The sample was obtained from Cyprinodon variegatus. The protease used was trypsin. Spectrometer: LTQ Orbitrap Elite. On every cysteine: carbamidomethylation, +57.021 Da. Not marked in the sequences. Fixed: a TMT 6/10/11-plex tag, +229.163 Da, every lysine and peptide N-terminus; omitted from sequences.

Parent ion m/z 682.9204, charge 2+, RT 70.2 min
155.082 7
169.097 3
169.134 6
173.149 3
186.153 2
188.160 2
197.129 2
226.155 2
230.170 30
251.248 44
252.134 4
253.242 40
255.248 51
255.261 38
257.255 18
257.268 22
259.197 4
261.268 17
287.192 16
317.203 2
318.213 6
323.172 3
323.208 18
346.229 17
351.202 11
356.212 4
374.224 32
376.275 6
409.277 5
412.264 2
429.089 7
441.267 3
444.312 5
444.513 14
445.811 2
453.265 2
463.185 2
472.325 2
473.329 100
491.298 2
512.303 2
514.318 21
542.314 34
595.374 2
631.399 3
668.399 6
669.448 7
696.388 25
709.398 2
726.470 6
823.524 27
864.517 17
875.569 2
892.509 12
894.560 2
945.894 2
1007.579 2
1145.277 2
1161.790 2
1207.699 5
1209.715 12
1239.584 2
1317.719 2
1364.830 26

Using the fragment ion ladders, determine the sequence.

Neutral precursor mass: 1363.826 Da, from m/z 682.9204 at charge 2+.

y series, reading in from the C-terminus, initial value water plus a proton (19.018):
y1 376.275: +357.257 = K(+229.16)
y2 473.329: +97.054 = P
y4 669.448: +196.119 = possibly P + V (order not shown)
y5 726.470: +57.022 = G
y6 823.524: +97.054 = P
y7 894.560: +71.036 = A
Whole peptide (MH+) minus the last y ion: 470.27 = a stretch that the mass alone does not identify

b series (read from the N-terminus; start 1.007, a proton):
b1 287.192: +286.185 = G with the terminal +229.16
b2 374.224: +87.032 = S
b4 542.314: +168.090 = possibly A + P (order not shown)
b6 696.388: +154.074 = possibly G + P (order not shown)
b8 892.509: +196.121 = possibly P + V (order not shown)
From the end of the b ladder to the whole peptide (MH+, less water): 454.31 = possibly K(+229.16) + P (order not shown)

Across the two ladders, b 374.224 to the complement of y 894.560: 97.06 = P

These singly charged ions give only part of the sequence: GSPAPG<196.121>PK.

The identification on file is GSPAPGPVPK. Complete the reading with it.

196.121 Da is PV, whose residues add up to 196.121.
The whole peptide comes to 1363.823 Da, against 1363.826 measured.

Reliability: 0.99
Annotation:
y2 473.329
b4 542.314
b2 374.224
intact tag 230.170
y6 823.524
precursor 1364.830
b6 696.388
a4 514.318
a2 346.229
a8 864.517
b1 287.192
b8 892.509
internal-PGPV 351.202
y4 669.448
y1 376.275
y5 726.470
internal-PGP 252.134
a1 259.197
b2-H2O 356.212
internal-PAPG 323.172
y6²⁺ 412.264
b3-H2O 453.265
y7 894.560